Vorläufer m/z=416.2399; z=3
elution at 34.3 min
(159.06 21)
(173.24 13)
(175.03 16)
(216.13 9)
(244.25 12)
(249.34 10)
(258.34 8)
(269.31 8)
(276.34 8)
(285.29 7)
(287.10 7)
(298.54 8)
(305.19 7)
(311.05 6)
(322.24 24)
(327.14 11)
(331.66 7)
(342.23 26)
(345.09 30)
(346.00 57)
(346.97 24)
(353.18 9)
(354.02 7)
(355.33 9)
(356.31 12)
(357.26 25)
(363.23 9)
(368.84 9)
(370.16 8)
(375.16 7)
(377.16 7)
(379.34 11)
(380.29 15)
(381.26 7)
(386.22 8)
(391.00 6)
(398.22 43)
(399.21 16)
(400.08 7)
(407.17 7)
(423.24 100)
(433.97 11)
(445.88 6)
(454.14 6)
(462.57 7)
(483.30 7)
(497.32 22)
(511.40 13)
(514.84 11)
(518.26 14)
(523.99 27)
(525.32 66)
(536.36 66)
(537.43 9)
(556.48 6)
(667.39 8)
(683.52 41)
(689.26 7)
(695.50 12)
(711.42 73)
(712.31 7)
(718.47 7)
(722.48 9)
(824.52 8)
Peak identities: 159.06 immonium W | 173.24 a2 | 175.03 y1 | 305.19 y2-NH3 | 322.24 y2 | 356.31 b6^2 | 357.26 b3 | 423.24 y3 | 445.88 y7^2 | 514.84 y8-H2O^2 | 523.99 y8^2 | 525.32 b5 | 536.36 y4 | 537.43 y4 M+1 | 711.42 b6 | 712.31 b6 M+1 | 722.48 y5 | 824.52 b7
Putative IDs: {"SLRPAWLTFR": "99%"}
Formula: C59H91N17O13 | Precursor error: -0.3 ppm | Backbone bonds with an ion: 7 of 9 | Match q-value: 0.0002 | Measured neutral mass: 1245.698 Da | Order not fixed by the main ion series: S1-L2, P4-A5

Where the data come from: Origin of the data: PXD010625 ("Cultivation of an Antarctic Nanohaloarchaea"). The sample: run type: fraction series; organism: Candidatus Nanohaloarchaeum antarcticus with Halorubrum lacusprofundi (enrichment co-culture); material: cells (whole cell protein extract); extract: SDS-PAGE gel slice, in-gel trypsin digest; fraction: gel slice 95-175 kDa. Cleavage enzyme: trypsin. The experiment used Orbitrap Fusion Lumos as its mass spectrometer. Low-resolution MS/MS; allow 0.5 m/z on fragment masses.